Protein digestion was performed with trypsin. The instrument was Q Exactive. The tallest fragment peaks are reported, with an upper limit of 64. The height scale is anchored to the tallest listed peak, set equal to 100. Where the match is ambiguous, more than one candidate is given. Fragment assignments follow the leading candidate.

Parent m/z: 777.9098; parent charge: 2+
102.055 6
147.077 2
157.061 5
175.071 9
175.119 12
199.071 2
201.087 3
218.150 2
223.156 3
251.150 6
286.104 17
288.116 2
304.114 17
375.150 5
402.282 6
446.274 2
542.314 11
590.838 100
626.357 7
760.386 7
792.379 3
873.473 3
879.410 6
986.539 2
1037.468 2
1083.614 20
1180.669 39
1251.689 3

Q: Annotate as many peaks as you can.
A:
175.119 → y1
402.282 → y3
873.473 → y7
1083.614 → y9
542.314 → y9^2+
1180.669 → y10
590.838 → y10^2+
626.357 → y11^2+
175.071 → b2
304.114 → b3
375.150 → b4
157.061 → b2-H2O
286.104 → b3-H2O
147.077 → a2
201.087 → internal EA
288.116 → internal SEA
102.055 → imm E

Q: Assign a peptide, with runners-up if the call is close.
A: SSEAPPLINEDVKR, probability 0.99

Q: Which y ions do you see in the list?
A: y1, y3, y7, y9, y10 and y11.

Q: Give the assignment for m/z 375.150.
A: The peak at m/z 375.150 is assigned to b4, which represents the first 4 residues (SSEA), charge 1+.